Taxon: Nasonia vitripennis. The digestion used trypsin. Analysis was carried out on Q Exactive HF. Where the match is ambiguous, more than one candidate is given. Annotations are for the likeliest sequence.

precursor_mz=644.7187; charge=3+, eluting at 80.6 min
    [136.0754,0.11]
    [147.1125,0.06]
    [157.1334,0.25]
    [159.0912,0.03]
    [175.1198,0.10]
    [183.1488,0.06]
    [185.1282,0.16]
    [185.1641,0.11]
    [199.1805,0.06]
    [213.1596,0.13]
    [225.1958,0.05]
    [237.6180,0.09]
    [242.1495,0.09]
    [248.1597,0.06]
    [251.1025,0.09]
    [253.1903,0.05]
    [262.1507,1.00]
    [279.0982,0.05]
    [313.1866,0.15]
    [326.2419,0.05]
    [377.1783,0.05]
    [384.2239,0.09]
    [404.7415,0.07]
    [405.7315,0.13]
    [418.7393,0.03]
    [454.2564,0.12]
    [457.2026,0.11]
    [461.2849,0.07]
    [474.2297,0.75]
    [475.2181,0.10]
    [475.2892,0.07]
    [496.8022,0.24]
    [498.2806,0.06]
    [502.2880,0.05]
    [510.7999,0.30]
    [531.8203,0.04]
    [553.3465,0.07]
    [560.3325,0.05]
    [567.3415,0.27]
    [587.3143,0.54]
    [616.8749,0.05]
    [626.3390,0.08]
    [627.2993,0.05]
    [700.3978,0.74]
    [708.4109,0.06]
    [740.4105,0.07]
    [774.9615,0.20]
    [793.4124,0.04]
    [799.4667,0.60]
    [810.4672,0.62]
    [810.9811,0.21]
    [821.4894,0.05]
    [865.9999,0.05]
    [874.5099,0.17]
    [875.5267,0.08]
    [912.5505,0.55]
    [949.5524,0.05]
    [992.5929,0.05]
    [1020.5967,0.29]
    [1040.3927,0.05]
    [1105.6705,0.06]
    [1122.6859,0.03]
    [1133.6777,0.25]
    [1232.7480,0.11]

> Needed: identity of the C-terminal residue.
Arginine, i.e. R.

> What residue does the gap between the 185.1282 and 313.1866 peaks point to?
A difference of 128.0584 is observed; it matches glutamine (Q), residue mass 128.0586.

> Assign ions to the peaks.
157.1334	a_2
175.1198	y_1
185.1282	b_2
185.1641	internal LV-28
213.1596	internal LV
237.6180	y_4^2
242.1495	internal LQ
262.1507	y_2
313.1866	b_3
326.2419	internal LLV
377.1783	y_3
384.2239	b_4
405.7315	b_8^2
454.2564	b_9^2
457.2026	y_4-17
474.2297	y_4
502.2880	b_10-17^2
510.7999	b_10^2
567.3415	b_11^2
587.3143	y_5
616.8749	b_12^2
700.3978	y_6
774.9615	y_14^2
799.4667	y_7
865.9999	y_16-17^2
874.5099	y_16^2
912.5505	y_8
992.5929	a_10
1020.5967	b_10
1105.6705	y_10-17
1122.6859	y_10
1133.6777	b_11
1232.7480	b_12

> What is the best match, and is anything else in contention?
ALQAGVRNPLLVLLPDSR
Assignment confidence: 0.99

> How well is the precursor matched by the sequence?
We calculate m/z 644.7178, so the error is +1.4 ppm.

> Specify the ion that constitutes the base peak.
m/z 262.1507 is due to y_2, that is, the last 2 residues (SR), charge 1+.